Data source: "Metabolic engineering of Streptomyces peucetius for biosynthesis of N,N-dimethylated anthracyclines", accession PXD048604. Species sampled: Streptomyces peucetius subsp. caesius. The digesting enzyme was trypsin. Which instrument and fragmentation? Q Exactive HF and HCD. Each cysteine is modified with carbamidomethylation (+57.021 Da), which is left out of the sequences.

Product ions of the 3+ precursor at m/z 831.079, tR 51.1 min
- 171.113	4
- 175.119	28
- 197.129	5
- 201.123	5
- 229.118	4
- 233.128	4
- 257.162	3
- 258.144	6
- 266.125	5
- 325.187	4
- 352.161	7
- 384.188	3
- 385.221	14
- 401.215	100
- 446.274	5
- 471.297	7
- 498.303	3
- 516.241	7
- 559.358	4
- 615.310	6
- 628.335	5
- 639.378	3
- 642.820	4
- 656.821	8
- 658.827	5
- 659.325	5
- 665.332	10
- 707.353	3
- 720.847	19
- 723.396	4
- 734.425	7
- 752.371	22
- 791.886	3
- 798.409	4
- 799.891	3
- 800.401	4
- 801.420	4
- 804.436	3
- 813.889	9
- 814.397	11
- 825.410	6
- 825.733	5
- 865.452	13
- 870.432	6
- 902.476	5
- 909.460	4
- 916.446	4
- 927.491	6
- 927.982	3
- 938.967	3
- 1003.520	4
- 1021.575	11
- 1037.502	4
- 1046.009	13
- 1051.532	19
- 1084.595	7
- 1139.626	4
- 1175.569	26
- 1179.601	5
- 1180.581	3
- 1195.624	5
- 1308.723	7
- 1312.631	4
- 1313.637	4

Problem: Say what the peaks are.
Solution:
| m/z | ion |
|---|---|
| 175.119 | y1+ |
| 401.215 | y3+ |
| 516.241 | y4+ |
| 615.310 | y5+ |
| 752.371 | y6+ |
| 865.452 | y7+ |
| 1051.532 | y8+ |
| 1179.601 | y9+ |
| 658.827 | y10++ |
| 385.221 | b3+ |
| 498.303 | b4+ |
| 902.476 | b8+ |
| 1003.520 | b9+ |
| 1175.569 | b11+ |
| 1312.631 | b12+ |
| 656.821 | b12++ |
| 720.847 | b13++ |
| 813.889 | b14++ |
| 870.432 | b15++ |
| 938.967 | b16++ |
| 1046.009 | b18++ |
| 384.188 | y3-NH3+ |
| 1037.502 | b18-NH3++ |
| 825.410 | precursor-NH3+++ |
| 201.123 | internal ID-CO |
| 229.118 | internal ID |
| 266.125 | internal HQ |
| 352.161 | internal HVD |
| 659.325 | y10++ M+1 |
| 814.397 | b14++ M+1 |
| 1313.637 | b12+ M+1 |

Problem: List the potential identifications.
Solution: RIDLFADATGDHQWIHVDPER, probability 99%

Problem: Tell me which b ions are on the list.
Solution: b3, b4, b8, b9, b11, b12, b13, b14, b15, b16 and b18.